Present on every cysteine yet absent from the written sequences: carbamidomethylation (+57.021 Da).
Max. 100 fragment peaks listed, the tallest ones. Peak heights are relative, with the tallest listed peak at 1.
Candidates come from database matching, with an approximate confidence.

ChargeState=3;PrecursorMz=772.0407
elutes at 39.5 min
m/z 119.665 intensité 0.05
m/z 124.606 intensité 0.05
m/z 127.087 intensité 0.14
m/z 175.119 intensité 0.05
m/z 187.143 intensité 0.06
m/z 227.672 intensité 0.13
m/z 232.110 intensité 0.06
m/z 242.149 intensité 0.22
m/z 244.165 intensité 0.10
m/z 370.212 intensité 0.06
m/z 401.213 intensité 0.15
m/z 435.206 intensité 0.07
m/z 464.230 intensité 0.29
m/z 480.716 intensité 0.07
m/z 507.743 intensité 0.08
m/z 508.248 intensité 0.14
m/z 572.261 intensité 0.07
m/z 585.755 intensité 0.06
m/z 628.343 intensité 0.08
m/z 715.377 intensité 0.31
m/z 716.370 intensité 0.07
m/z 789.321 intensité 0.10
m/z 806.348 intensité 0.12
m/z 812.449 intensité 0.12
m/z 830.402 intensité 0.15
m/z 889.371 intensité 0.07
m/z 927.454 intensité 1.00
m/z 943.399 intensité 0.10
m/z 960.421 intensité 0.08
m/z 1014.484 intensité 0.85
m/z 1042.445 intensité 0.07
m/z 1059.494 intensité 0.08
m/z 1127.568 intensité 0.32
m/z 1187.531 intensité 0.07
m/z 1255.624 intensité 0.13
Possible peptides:
1. IQQDSGCK[Carbamyl]VQISPDSGGLPER | 90%
Elemental formula: C94H156N30O36S; Calculated monoisotopic mass: 2313.1019 Da; From protein: Far upstream element-binding protein 2 (KHSRP, Q92945); Residues: 170-190; Protein's organism: Homo sapiens
Peak identities:
175.119,y1
242.149,b2
370.212,b3
401.213,y3
464.230,y9^2
480.716,b8^2
507.743,y10^2
572.261,b5
585.755,b10-NH3^2
628.343,y6
715.377,y7
789.321,b7
830.402,y8
927.454,y9
943.399,b8-NH3
960.421,b8
1014.484,y10
1042.445,b9-NH3
1059.494,b9
1127.568,y11
1187.531,b10
1255.624,y12

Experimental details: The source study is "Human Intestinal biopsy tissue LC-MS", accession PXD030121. Taxonomy: Homo sapiens. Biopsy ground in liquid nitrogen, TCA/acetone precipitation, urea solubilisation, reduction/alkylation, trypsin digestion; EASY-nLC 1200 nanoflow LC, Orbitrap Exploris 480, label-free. Sample details: material: colon biopsy tissue; clinical group: severe ulcerative colitis; treatment: none (no infliximab history). The peptides come from proteins digested with trypsin. Acquisition: HCD on Orbitrap Exploris 480.